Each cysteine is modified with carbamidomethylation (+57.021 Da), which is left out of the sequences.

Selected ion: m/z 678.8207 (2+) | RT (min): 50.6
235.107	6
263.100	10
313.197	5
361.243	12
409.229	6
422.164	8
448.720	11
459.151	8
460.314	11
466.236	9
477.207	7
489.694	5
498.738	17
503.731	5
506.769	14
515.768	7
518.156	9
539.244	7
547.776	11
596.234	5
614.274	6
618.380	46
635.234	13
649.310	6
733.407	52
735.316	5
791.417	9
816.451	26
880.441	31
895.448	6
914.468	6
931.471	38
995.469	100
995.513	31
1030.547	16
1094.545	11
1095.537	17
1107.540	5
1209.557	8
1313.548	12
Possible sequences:
1. FDVDM(ox)DGTVTLK | 0.99
Calculated monoisotopic mass: 1355.6279 Da
Precursor error: -0.8 ppm
Explained intensity: 55%
Bonds covered: 8 of 11
Neutral mass: 1355.627 Da
Identified fragments: a2 235.11, b2 263.10, y3 361.24, y4 460.31, b4 477.21, y10^2+ 547.78, y6 618.38, y7 733.41, y8 880.44, y9-CH4SO 931.47, y9 995.47, y10 1094.55, y11 1209.56

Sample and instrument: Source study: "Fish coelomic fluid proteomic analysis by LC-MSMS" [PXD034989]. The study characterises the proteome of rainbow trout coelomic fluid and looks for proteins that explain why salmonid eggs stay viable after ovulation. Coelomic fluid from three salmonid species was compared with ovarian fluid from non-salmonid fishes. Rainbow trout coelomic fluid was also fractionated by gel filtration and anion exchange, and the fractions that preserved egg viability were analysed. The digesting enzyme was trypsin. Acquisition was done on timsTOF Pro.